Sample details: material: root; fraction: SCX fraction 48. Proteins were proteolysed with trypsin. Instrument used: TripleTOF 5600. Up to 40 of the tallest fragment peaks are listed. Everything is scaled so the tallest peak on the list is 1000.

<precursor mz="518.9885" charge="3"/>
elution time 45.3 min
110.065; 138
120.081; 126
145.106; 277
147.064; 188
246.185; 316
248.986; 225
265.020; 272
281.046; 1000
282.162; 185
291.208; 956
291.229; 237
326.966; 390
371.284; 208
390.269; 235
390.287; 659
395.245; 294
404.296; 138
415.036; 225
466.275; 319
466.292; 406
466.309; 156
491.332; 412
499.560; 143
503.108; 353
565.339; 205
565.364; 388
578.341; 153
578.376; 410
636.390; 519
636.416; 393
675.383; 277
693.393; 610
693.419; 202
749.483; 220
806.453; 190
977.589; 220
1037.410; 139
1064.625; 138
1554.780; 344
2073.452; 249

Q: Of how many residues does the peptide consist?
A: 12 residues long.

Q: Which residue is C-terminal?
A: That is lysine (K).

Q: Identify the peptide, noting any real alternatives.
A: (itraq4)-HIAVALLDSTVK(itraq4) (confident, 99%)

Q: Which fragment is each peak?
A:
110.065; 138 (unassigned)
120.081; 126 (unassigned)
145.106; 277 (unassigned)
147.064; 188 (unassigned)
246.185; 316 (unassigned)
248.986; 225 (unassigned)
265.020; 272 (unassigned)
281.046; 1000 (unassigned)
282.162; 185 (unassigned)
291.208; 956 (unassigned)
291.229; 237 (unassigned)
326.966; 390 (unassigned)
371.284; 208 (unassigned)
390.269; 235 (unassigned)
390.287; 659 (y2+)
395.245; 294 (b2+)
404.296; 138 (unassigned)
415.036; 225 (unassigned)
466.275; 319 (unassigned)
466.292; 406 (b3+)
466.309; 156 (unassigned)
491.332; 412 (y3+)
499.560; 143 (unassigned)
503.108; 353 (unassigned)
565.339; 205 (unassigned)
565.364; 388 (b4+)
578.341; 153 (unassigned)
578.376; 410 (unassigned)
636.390; 519 (b5+)
636.416; 393 (unassigned)
675.383; 277 (y5-H2O+)
693.393; 610 (y5+)
693.419; 202 (unassigned)
749.483; 220 (b6+)
806.453; 190 (unassigned)
977.589; 220 (b8+)
1037.410; 139 (unassigned)
1064.625; 138 (b9+)
1554.780; 344 (unassigned)
2073.452; 249 (unassigned)

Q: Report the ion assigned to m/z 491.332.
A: m/z 491.332 is due to y3+, that is, the last 3 residues (TVK), charge 1+.

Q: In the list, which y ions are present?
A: y2, y3 and y5.